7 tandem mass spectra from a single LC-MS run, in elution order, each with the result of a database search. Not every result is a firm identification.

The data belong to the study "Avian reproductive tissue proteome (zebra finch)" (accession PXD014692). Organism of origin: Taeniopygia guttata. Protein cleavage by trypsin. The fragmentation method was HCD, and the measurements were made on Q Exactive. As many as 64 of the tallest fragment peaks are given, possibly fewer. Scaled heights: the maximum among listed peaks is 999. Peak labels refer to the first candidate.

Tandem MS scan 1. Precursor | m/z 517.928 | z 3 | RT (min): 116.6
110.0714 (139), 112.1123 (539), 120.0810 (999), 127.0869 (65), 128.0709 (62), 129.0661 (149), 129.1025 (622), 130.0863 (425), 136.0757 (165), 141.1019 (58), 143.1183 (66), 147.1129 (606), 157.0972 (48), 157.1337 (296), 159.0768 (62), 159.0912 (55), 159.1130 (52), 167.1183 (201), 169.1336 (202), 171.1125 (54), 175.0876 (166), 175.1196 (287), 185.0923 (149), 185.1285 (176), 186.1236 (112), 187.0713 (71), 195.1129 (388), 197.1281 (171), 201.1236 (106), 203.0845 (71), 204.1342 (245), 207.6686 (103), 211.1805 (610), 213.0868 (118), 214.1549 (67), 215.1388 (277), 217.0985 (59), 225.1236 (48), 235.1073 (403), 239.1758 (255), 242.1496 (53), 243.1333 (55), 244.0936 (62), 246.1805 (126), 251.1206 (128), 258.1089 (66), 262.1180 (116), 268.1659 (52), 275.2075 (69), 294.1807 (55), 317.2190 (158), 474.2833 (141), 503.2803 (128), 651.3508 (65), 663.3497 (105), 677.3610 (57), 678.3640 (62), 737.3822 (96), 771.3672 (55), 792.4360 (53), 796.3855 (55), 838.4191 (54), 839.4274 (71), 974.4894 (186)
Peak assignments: [(120.0810, "immonium F"), (129.1025, "y1-H2O"), (130.0863, "y1-NH3"), (147.1129, "y1"), (157.1337, "a2"), (159.0912, "immonium W"), (167.1183, "b2-H2O"), (185.1285, "b2"), (275.2075, "y2"), (663.3497, "y5"), (974.4894, "y8")]
First choice: LAMFNPDVSWDKK with an M+1 precursor, probability 70%

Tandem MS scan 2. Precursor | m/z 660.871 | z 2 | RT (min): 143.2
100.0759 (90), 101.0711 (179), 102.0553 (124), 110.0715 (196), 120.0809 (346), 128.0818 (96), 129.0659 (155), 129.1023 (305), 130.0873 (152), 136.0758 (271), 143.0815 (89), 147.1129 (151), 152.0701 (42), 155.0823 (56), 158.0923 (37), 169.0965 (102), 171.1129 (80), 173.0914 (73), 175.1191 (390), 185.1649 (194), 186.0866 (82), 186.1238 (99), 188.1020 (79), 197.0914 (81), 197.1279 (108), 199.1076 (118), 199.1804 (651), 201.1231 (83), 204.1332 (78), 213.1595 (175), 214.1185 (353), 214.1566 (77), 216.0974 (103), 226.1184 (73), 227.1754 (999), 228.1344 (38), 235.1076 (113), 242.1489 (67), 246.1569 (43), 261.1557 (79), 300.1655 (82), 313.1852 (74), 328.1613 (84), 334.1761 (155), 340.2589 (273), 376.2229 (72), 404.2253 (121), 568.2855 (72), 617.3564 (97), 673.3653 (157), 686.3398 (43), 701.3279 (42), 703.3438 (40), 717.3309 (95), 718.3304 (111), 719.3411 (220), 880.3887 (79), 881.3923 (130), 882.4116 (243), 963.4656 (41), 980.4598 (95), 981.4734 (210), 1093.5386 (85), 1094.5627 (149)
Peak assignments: [(101.0711, "immonium Q"), (136.0758, "immonium Y"), (158.0923, "y1-NH3"), (175.1191, "y1"), (199.1804, "a2"), (227.1754, "b2"), (340.2589, "b3"), (376.2229, "int(IVY)"), (404.2253, "y3"), (719.3411, "y5"), (882.4116, "y6"), (963.4656, "y7-H2O"), (981.4734, "y7"), (1094.5627, "y8")]
First choice: LLIVYPW(+31.99)TQR, probability 85%
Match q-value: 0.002

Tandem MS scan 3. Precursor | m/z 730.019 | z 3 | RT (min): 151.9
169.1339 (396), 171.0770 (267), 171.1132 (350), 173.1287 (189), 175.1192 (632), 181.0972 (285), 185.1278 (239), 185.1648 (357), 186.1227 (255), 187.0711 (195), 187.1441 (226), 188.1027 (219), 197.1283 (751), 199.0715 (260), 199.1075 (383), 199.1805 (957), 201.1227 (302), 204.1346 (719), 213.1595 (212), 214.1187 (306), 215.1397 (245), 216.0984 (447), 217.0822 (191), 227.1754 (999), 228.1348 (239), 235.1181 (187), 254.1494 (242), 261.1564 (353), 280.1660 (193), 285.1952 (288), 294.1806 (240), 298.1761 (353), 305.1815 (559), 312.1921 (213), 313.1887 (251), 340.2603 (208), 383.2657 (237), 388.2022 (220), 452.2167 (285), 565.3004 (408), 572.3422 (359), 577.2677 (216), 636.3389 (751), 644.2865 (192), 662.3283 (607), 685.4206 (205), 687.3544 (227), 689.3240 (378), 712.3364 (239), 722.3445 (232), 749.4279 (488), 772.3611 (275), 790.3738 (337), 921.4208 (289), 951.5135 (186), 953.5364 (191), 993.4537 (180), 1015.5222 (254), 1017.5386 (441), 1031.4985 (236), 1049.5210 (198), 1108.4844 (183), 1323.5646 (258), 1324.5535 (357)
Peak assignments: [(186.1227, "y2-H2O"), (204.1346, "y2"), (305.1815, "y3"), (452.2167, "y4"), (565.3004, "y5"), (572.3422, "y6-CH4SO"), (636.3389, "y6"), (685.4206, "y7-CH4SO"), (689.3240, "b6"), (749.4279, "y7"), (772.3611, "b7-H2O"), (790.3738, "b7"), (921.4208, "b8"), (993.4537, "y18++"), (1323.5646, "b12")]
First choice: KADC(+57.02)TITMADTDLLALM(+15.99)TGK with an M+3 precursor, probability 90%
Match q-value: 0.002 | From protein: Sterol carrier protein 2 (SCP2, H0ZFP9) | Location: 479-498 | Species: Taeniopygia guttata

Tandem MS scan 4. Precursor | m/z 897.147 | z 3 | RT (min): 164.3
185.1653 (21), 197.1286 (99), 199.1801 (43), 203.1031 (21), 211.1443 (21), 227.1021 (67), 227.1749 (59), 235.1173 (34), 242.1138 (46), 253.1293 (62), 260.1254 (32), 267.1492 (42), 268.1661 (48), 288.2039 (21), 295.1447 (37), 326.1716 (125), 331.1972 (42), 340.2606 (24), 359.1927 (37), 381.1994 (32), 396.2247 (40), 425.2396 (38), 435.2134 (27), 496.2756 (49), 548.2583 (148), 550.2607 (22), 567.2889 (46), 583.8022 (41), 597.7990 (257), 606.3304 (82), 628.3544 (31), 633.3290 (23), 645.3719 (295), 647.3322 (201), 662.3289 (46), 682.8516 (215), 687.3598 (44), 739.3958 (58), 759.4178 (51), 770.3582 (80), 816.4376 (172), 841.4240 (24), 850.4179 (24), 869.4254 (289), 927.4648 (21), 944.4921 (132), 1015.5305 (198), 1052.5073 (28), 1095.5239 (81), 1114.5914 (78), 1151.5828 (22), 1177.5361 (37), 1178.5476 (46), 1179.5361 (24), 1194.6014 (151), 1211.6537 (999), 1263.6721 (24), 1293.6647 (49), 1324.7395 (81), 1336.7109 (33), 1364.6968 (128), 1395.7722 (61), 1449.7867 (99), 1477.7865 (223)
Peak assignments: [(197.1286, "int(VP)"), (211.1443, "int(LP)"), (227.1021, "int(PE)"), (235.1173, "int(HP)"), (268.1661, "int(PVA)"), (288.2039, "y2"), (326.1716, "int(EVP)"), (381.1994, "b3"), (396.2247, "int(PVAQ)"), (425.2396, "int(VPEV)"), (435.2134, "b7++"), (496.2756, "int(PEVVA)"), (548.2583, "b9++"), (567.2889, "int(PVAQGN)"), (597.7990, "b10++"), (606.3304, "y11++"), (645.3719, "y5"), (647.3322, "b11++"), (682.8516, "b12++"), (739.3958, "b13++"), (759.4178, "y6"), (770.3582, "b6"), (816.4376, "y7"), (869.4254, "b7"), (927.4648, "y8-NH3"), (944.4921, "y8"), (1015.5305, "y9"), (1095.5239, "b9"), (1114.5914, "y10"), (1194.6014, "b10"), (1211.6537, "y11"), (1293.6647, "b11"), (1324.7395, "y12"), (1364.6968, "b12"), (1395.7722, "y13"), (1449.7867, "a13"), (1477.7865, "b13")]
First choice: SRHPYEVPEVVALPVAQGNPPYLR with an M+1 precursor, probability 99%
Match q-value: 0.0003 | From protein: CutA divalent cation tolerance homolog (A0A674GI39) | Location: 130-153 | Species: Taeniopygia guttata

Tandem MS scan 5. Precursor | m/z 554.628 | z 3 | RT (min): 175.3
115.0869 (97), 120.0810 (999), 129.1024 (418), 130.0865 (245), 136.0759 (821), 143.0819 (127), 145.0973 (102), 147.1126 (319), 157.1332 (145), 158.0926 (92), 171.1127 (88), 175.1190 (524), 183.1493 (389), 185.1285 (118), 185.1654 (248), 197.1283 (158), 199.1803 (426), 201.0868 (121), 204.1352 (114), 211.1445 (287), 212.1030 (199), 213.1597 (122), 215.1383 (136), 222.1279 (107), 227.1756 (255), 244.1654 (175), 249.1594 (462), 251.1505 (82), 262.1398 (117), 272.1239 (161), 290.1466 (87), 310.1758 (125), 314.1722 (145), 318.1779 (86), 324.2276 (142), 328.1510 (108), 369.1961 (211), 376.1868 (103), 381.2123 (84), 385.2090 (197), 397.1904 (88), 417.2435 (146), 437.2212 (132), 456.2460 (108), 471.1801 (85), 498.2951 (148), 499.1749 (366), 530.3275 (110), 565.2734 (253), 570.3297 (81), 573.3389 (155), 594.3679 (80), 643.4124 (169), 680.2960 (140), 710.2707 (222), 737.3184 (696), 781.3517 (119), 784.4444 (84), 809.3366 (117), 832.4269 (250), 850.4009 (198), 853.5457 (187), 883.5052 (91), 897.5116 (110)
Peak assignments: [(120.0810, "immonium F"), (158.0926, "y1-NH3"), (175.1190, "y1"), (199.1803, "a2"), (227.1756, "b2"), (290.1466, "y2"), (314.1722, "int(LAE)"), (437.2212, "y3"), (565.2734, "y4"), (680.2960, "y5"), (737.3184, "y6"), (850.4009, "y7")]
First choice: IIAAQLAEIGDQFDR with an M+2 precursor, probability 75%; IIAAQ(+0.98)LAEIGDQFDR with an M+1 precursor, probability 20%
The extra dalton could be deamidation or an isotope peak.
From protein: BH3-interacting domain death agonist (BID, A0A674HIP1) | Location: 74-88 | Species: Taeniopygia guttata

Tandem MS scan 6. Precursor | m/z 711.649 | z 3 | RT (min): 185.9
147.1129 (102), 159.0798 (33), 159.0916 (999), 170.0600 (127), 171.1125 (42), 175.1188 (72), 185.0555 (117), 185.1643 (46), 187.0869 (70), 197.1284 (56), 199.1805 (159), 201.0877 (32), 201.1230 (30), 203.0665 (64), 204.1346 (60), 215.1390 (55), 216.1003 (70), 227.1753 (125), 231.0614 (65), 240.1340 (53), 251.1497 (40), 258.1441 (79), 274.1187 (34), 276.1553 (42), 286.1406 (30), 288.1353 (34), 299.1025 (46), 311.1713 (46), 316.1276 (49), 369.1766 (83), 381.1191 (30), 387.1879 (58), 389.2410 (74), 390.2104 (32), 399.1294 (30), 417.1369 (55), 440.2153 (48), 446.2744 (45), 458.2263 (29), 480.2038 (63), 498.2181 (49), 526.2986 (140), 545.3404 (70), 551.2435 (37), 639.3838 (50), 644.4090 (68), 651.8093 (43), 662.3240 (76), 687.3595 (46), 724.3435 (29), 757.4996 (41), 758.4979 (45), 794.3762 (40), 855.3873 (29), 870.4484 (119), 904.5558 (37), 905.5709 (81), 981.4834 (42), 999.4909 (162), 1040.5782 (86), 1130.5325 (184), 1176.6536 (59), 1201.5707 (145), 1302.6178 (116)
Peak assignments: [(147.1129, "y1"), (159.0916, "immonium W"), (171.1125, "int(GL)"), (197.1284, "int(LT-H2O)"), (203.0665, "a2"), (215.1390, "int(LT)"), (231.0614, "b2"), (251.1497, "int(LH)"), (258.1441, "y2-H2O"), (276.1553, "y2"), (286.1406, "int(N(+0.98)GL)"), (288.1353, "int(WE-CO)"), (316.1276, "int(WE)"), (387.1879, "int(N(+0.98)GLT)"), (389.2410, "y3"), (399.1294, "b3-H2O"), (417.1369, "b3"), (526.2986, "y4"), (639.3838, "y5"), (651.8093, "y11++"), (794.3762, "y14++"), (870.4484, "y7"), (981.4834, "y8-H2O"), (999.4909, "y8"), (1130.5325, "y9"), (1201.5707, "y10"), (1302.6178, "y11")]
First choice: DDWEN(+0.98)GLTAMEC(+57.02)ALHLEK, probability 90%
From protein: Ferritin (RAB3IL1, B5G472) | Location: 91-108 | Species: Taeniopygia guttata

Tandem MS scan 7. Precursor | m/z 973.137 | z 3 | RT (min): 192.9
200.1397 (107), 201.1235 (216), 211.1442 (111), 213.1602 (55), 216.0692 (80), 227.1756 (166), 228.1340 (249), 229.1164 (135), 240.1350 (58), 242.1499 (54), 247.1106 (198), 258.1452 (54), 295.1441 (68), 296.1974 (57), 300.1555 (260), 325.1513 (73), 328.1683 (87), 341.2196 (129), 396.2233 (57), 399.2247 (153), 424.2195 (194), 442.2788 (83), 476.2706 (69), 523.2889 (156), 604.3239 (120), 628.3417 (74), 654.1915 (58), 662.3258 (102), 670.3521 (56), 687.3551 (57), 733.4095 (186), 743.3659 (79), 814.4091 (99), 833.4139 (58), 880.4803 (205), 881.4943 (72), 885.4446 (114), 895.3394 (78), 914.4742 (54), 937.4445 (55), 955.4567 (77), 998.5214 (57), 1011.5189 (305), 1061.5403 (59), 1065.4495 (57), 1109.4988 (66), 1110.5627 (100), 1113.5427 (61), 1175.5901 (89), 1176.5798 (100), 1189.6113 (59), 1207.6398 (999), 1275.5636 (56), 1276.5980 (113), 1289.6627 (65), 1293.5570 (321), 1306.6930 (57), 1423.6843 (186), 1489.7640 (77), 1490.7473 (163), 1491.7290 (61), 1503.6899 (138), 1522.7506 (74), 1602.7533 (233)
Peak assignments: [(201.1235, "a2"), (229.1164, "b2"), (258.1452, "y2-H2O"), (296.1974, "int(VPV)"), (300.1555, "b3"), (328.1683, "int(PVM)"), (341.2196, "int(VLQ)"), (399.2247, "b4"), (476.2706, "y4"), (604.3239, "y11++"), (733.4095, "y7"), (880.4803, "y8"), (937.4445, "b8"), (1011.5189, "y9"), (1109.4988, "b10"), (1207.6398, "y11"), (1306.6930, "y12")]
First choice: DIAVLQC(+57.02)HGDC(+57.02)DP(+15.99)LVPVMFGSLTVEK with an M+1 precursor, probability 85%
From protein: Acyl-protein thioesterase 1 (LYPLA1, A0A674HNX0) | Location: 163-188 | Species: Taeniopygia guttata